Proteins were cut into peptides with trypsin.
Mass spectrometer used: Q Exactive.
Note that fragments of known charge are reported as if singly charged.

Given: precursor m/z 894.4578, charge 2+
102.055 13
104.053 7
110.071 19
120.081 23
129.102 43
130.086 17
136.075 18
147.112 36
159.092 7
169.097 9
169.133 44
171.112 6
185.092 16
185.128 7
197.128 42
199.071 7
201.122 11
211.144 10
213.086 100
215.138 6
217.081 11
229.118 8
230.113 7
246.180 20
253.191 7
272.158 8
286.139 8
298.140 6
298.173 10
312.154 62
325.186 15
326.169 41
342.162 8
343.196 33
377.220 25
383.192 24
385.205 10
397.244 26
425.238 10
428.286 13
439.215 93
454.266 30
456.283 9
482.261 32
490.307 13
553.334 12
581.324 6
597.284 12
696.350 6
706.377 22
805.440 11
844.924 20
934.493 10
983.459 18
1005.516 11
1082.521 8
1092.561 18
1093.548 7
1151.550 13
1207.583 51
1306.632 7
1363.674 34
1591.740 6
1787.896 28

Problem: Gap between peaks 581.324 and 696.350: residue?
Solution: The match is aspartate (D): gap 115.026, residue mass 115.027.

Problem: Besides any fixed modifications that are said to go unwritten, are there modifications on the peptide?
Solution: The answer is no.

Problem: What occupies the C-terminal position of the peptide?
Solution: K, lysine.

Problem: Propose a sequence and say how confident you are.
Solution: VPDLGVDSAEVSEIMVK (0.99)

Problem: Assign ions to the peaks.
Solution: 102.055 immonium E, 104.053 immonium M, 129.102 y1-H2O, 130.086 y1-NH3, 147.112 y1, 169.133 a2, 171.112 internal LG, 185.092 internal PD-CO, 197.128 b2, 199.071 internal SE-H2O, 201.122 internal DL-CO, 213.086 internal PD, 217.081 internal SE, 229.118 internal DL, 246.180 y2, 286.139 internal DLG, 312.154 b3, 326.169 internal PDL, 377.220 y3, 383.192 internal PDLG, 385.205 internal DLGV, 397.244 a4, 425.238 b4, 454.266 a5, 482.261 b5, 490.307 y4, 553.334 a6, 581.324 b6, 597.284 internal PDLGVD, 696.350 b7, 706.377 y6, 805.440 y7, 844.924 y16^2+, 934.493 y8, 983.459 b10, 1005.516 y9, 1082.521 b11, 1092.561 y10, 1151.550 b12-H2O, 1207.583 y11, 1306.632 y12, 1363.674 y13, 1787.896 p

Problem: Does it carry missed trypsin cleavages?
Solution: Count: 0.